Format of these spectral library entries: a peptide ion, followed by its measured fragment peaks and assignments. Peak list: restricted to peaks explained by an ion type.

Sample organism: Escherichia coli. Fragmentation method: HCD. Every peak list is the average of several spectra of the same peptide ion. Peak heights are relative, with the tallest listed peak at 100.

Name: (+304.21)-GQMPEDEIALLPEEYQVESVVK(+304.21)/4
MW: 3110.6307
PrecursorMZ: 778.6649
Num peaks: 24
101.072 19 imm(Q)
102.056 35 imm(E)
104.054 29 imm(M)
136.077 40 imm(Y)
305.213 33 tag ion
342.133 25 int. PED
356.148 53 int. PEE
451.320 100 y1
471.177 26 int. PEDE
490.294 33 b2
519.214 16 int. PEEY
550.390 71 y2
621.336 73 b3
647.271 18 int. PEEYQ
649.457 11 y3
718.473 11 y4-H2O
736.493 24 y4
847.423 12 b5
862.489 14 y12²⁺
865.535 20 y5
962.455 14 b6
964.617 12 y6
1091.505 74 b7
1275.630 20 b9
Certainty: 0.99

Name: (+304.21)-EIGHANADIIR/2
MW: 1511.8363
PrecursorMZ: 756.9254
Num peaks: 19
110.073 51 imm(H)
158.094 11 y1-NH3
175.120 77 y1
271.179 9 y2-NH3
288.206 6 y2
305.213 32 tag ion
401.291 50 y3
434.256 100 b1
547.340 18 b2
556.787 27 b8²⁺
604.365 11 b3
701.400 11 y6
741.420 8 b4
772.435 15 y7
909.497 14 y8
966.522 35 y9
1079.602 38 y10
1112.555 14 b8
1208.648 66 b9-NH3
Certainty: 0.99

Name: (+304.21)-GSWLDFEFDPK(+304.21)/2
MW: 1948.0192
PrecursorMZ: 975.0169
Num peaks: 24
102.056 3 imm(E)
159.092 6 imm(W)
305.211 11 tag ion
362.233 16 b1
421.271 4 a2
431.254 5 b2-H2O
449.265 14 b2
451.318 16 y1
530.361 3 y2-H2O
548.371 100 y2
607.350 9 a3
617.336 4 b3-H2O
635.346 12 b3
663.398 2 y3
720.435 3 a4
748.430 10 b4
863.458 27 b5
982.530 2 a6
1010.526 7 b6
1086.576 3 y6
1139.568 10 b7
1286.630 3 b8
1383.645 3 b9-H2O
1401.668 27 b9
Certainty: 0.99

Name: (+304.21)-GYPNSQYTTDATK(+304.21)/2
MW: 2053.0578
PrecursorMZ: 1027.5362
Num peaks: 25
136.077 10 imm(Y)
212.105 12 int. PN
281.127 3 int. PNS-H2O
299.136 8 int. PNS
305.211 20 tag ion
362.233 100 b1
427.195 8 int. PNSQ
451.319 38 y1
497.303 85 a2
525.299 97 b2
552.364 20 y2
623.406 39 y3
736.392 10 b4
738.424 10 y4
823.427 9 b5
839.476 9 y5
940.521 9 y6
951.488 17 b6
1019.031 4 precursor-NH3²⁺
1086.550 3 y7-NH3
1103.593 8 y7
1114.548 9 b7
1431.678 12 b10
1432.686 15 b10 isotope
1529.789 23 y11
Certainty: 0.99